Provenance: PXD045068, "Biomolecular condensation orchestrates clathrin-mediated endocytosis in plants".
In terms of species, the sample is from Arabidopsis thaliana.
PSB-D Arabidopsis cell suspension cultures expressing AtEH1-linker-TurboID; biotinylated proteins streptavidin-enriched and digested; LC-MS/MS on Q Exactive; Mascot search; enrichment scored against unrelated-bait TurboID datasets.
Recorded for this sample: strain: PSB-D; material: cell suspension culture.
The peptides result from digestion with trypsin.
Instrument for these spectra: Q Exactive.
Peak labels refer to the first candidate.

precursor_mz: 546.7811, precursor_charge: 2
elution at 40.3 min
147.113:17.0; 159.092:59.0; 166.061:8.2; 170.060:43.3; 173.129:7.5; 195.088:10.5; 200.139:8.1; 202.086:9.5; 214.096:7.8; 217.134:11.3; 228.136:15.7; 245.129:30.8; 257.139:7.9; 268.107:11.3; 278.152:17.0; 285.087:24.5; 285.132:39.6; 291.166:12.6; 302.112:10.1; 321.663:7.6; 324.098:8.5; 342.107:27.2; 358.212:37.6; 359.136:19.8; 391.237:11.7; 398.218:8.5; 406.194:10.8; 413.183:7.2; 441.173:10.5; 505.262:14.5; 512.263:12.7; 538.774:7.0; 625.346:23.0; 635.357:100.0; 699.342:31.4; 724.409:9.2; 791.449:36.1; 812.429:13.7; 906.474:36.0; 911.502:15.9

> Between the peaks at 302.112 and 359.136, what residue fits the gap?
The gap is 57.024, which matches glycine (G), residue mass 57.021.

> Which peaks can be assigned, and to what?
147.11 (y1 +K), 278.15 (y2 +M), 391.24 (y3 +L), 635.36 (y5 +PF), 791.45 (y7 +GV), 906.47 (y8 +D), 302.11 (b2 +WD), 359.14 (b3 +G), 358.21 (internal-PFL), 159.09 (imm. W)

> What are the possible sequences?
WDGVPFLMK (near certain, 99%)

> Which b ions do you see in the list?
b2 and b3.